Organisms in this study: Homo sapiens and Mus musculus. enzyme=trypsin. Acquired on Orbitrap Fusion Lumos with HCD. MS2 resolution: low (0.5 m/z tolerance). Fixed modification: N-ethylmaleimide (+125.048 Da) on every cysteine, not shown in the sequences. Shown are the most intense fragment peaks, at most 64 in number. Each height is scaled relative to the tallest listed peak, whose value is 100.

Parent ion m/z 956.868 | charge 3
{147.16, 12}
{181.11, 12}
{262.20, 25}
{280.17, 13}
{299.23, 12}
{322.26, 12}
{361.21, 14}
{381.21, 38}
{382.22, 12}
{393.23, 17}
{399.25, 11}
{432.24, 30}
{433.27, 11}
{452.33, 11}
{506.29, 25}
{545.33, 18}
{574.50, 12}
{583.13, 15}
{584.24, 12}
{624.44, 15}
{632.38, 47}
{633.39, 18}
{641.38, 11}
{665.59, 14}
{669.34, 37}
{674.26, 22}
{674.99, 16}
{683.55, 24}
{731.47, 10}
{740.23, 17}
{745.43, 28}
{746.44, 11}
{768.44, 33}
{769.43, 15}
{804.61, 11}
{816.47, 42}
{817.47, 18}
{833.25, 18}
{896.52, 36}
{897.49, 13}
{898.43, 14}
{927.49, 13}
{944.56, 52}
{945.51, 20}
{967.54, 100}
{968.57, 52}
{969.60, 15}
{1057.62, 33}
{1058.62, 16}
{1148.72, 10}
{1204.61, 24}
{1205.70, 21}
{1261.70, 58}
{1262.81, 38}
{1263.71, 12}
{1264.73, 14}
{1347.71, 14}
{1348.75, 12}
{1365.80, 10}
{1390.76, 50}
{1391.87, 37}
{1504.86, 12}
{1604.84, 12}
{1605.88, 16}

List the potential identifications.
LAHALYVQAPTVTIEGFLQALSLAVDK
Confidence: 0.99

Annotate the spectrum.
m/z 147.16: y1
m/z 181.11: y3^2+
m/z 262.20: y2
m/z 322.26: b3
m/z 361.21: y3
m/z 393.23: b4
m/z 432.24: y4
m/z 433.27: y4 13C
m/z 506.29: b5
m/z 545.33: y5
m/z 632.38: y6
m/z 633.39: y6 13C
m/z 641.38: a6
m/z 669.34: b6
m/z 683.55: b13^2+
m/z 740.23: b14^2+
m/z 745.43: y7
m/z 746.44: y7 13C
m/z 768.44: b7
m/z 769.43: b7 13C
m/z 804.61: b15^2+
m/z 816.47: y8
m/z 817.47: y8 13C
m/z 833.25: b16^2+
m/z 896.52: b8
m/z 897.49: b8 13C
m/z 927.49: y9-NH3
m/z 944.56: y9
m/z 945.51: y9 13C
m/z 967.54: b9
m/z 968.57: b9 13C
m/z 1057.62: y10
m/z 1058.62: y10 13C
m/z 1204.61: y11
m/z 1205.70: y11 13C
m/z 1261.70: y12
m/z 1262.81: y12 13C
m/z 1264.73: b12
m/z 1347.71: b13-H2O
m/z 1348.75: b13-H2O 13C
m/z 1365.80: b13
m/z 1390.76: y13
m/z 1391.87: y13 13C
m/z 1604.84: y15

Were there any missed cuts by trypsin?
Zero missed sites.

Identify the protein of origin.
Pachytene checkpoint protein 2 homolog (TRIP13, Q15645, Homo sapiens), residues 394 to 420.

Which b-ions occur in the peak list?
b3, b4, b5, b6, b7, b8, b9, b12, b13, b14, b15 and b16.

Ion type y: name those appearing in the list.
y1, y2, y3, y4, y5, y6, y7, y8, y9, y10, y11, y12, y13 and y15.